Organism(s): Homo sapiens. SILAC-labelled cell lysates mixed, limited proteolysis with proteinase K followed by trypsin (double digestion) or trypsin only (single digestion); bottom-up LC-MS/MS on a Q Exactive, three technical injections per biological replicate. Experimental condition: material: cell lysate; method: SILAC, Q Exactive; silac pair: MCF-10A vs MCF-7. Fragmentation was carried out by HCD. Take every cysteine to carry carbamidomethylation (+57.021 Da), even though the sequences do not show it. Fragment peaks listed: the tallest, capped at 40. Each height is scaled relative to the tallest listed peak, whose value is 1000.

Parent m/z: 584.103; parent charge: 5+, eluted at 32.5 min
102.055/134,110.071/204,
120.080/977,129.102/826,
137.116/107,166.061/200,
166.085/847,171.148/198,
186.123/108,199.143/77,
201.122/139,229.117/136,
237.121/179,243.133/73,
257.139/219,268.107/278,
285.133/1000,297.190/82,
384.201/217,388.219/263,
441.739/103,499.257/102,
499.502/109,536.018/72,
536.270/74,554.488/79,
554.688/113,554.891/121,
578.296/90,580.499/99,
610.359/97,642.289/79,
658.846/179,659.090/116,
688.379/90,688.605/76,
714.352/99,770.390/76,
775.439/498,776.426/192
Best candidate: FHVEEEGKGKDASGNKVKAEPAKIEAF picked at isotope +1
Conf.: very likely, 90%
Molecular formula: C129H203N35O42
Calculated mass: 2914.4825 Da
Backbone bonds with an ion: 8 of 26
Protein: Phosphoglycerate kinase 1 (PGK1, P00558)
Protein positions: 124-150
Species: Homo sapiens
Precursor neutral mass: 2915.479 Da (M+1 peak)
Explained peaks: 166.085 y1, 237.121 y2, 775.439 y7, 388.219 y7++, 554.488 y26^5, 285.133 b2, 384.201 b3, 642.289 b5, 714.352 b20+++, 770.390 b22+++, 257.139 a2, 580.499 parent-NH3^5, 186.123 internal GK, 201.122 internal VE-CO, 229.117 internal VE, 243.133 internal IE, 297.190 internal PAK, 102.055 Imm-E, 110.071 Imm-H, 120.080 Imm-F, 554.688 y26^5 M+1, 554.891 y26^5 M+2